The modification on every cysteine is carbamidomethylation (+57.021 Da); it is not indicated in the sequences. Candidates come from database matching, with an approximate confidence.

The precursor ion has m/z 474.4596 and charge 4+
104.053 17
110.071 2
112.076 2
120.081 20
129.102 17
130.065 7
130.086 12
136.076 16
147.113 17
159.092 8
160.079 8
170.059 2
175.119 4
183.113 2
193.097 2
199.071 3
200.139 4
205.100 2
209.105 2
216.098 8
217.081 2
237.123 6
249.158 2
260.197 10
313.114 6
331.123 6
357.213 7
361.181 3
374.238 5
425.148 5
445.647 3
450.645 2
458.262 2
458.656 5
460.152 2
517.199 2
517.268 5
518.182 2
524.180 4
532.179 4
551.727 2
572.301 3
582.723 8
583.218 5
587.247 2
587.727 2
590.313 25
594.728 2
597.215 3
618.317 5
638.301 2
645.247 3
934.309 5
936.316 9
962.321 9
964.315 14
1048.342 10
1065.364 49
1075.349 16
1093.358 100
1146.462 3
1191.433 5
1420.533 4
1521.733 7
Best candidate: MTYEQWSEVIDTNLK + a calcium ion in place of two protons (+37.947 Da) (site open)
Conf.: probable
Peak labels: y(1) = 147.11; y(2) = 260.20; y(3) = 374.24; y(5) = 590.31; b(7) = 964.32; b(8) = 1093.36; b(11) = 1420.53; y(1)-H2O = 129.10; y(1)-NH3 = 130.09; y(3)-NH3 = 357.21; y(4)-NH3 = 458.26; y(5)-H2O = 572.30; b(8)-H2O = 1075.35; a(2) = 205.10; a(7) = 936.32; a(8) = 1065.36; int SE-H2O = 199.07; int TN = 216.10; int SE = 217.08; int DTN-H2O = 313.11; int DTN = 331.12; M immonium = 104.05; Y immonium = 136.08; W immonium = 159.09

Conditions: Proteolytic enzyme: trypsin. What were the spectra measured on? Q Exactive. Fragment m/z values are singly charged equivalents where a charge could be assigned, and as recorded otherwise.